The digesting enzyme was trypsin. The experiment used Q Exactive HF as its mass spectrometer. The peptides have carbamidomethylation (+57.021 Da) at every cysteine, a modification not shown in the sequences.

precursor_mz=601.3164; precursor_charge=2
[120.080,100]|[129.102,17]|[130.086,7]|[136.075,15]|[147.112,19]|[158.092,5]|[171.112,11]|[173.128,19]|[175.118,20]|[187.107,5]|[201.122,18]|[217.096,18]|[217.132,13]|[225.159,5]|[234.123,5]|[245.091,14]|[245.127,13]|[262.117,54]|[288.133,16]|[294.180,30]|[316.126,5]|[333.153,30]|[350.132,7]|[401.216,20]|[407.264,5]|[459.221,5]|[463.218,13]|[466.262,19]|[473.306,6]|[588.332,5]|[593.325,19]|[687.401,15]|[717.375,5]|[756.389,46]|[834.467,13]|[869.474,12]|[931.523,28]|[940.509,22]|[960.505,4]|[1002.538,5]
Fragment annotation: none made
Possible identities: not identified